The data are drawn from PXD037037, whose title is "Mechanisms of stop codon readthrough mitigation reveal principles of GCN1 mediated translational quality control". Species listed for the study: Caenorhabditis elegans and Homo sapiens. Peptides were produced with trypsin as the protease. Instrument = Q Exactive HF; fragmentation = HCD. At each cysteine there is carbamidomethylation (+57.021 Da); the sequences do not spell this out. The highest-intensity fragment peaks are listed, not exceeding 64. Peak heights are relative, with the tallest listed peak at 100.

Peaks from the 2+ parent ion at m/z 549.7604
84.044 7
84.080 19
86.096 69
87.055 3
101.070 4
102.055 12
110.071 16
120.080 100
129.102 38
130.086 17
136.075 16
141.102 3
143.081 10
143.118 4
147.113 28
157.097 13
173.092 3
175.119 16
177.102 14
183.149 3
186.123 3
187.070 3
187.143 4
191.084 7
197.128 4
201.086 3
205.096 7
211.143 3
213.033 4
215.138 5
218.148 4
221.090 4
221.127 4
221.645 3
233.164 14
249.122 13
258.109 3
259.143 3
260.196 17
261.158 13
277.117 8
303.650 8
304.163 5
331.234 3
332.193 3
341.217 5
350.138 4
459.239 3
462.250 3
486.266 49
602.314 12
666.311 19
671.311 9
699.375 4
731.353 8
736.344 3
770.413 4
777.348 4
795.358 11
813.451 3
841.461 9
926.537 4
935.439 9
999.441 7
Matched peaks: {"y1": 147.11, "y2": 260.20, "y4": 462.25, "y6": 666.31, "y7": 795.36, "y9": 999.44, "b2": 157.10, "b3": 304.16, "y1-NH3": 130.09, "y6-CH4SO": 602.31, "y7-CH4SO": 731.35, "y7-H2O": 777.35, "y9-CH4SO": 935.44, "a2": 129.10, "internal-GF-CO": 177.10, "internal-EG": 187.07, "internal-GF": 205.10, "internal-FE-CO": 249.12, "internal-FE": 277.12, "immonium E-H2O": 84.04, "immonium K-NH3": 84.08, "immonium L/I": 86.10, "immonium E": 102.06, "immonium F": 120.08}
Putative IDs:
1. VGFEGM(ox)SDLK 0.99
Calculated monoisotopic mass: 1097.5063 Da; Precursor error: -0.1 ppm; Backbone bonds with an ion: 7 of 9; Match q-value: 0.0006; Taxon: Homo sapiens; Measured neutral mass: 1097.506 Da; Residues the ladder does not order: G5-M6, S7-D8